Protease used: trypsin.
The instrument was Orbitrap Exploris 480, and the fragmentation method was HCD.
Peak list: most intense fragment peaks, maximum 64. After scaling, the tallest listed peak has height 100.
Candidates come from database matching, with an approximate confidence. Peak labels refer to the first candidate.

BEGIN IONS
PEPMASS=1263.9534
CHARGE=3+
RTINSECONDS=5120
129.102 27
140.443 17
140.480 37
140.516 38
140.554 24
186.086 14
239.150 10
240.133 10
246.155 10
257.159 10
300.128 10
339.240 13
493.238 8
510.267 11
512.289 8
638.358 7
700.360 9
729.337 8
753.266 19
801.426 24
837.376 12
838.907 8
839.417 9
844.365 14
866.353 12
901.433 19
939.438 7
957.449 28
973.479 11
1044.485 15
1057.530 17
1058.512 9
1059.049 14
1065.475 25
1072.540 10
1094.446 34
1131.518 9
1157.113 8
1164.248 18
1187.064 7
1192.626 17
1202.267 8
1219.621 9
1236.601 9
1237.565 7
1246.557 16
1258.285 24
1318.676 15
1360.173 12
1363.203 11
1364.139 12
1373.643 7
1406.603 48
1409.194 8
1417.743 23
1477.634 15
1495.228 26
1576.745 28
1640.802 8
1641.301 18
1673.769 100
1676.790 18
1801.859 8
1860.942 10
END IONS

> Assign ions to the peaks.
186.086: b2 | 246.155: y2 | 257.159: internal QK | 300.128: b3 | 339.240: internal PIK | 493.238: b5-NH3 | 510.267: b5 | 638.358: b6 | 700.360: b13-H2O²⁺ | 801.426: b7 | 837.376: y16²⁺ | 838.907: b16²⁺ | 901.433: y17²⁺ | 973.479: b9 | 1057.530: y20²⁺ | 1059.049: b20²⁺ | 1065.475: y10 | 1072.540: b10 | 1157.113: b22²⁺ | 1164.248: y33³⁺ | 1187.064: y23²⁺ | 1192.626: b23²⁺ | 1202.267: y34³⁺ | 1219.621: b11 | 1236.601: y24²⁺ | 1258.285: p-NH3³⁺ | 1318.676: b12 | 1363.203: b26²⁺ | 1406.603: y13 | 1409.194: y27²⁺ | 1417.743: b13 | 1477.634: y14 | 1495.228: y29²⁺ | 1576.745: y30²⁺ | 1640.802: y31²⁺ | 1641.301: y31²⁺ isotope | 1673.769: y16 | 1801.859: y17 | 1860.942: b18

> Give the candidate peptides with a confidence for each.
GQNPIKYGDVFVVSGDLAQKPVAPEDAAMMQSAEAR (prob. 0.99)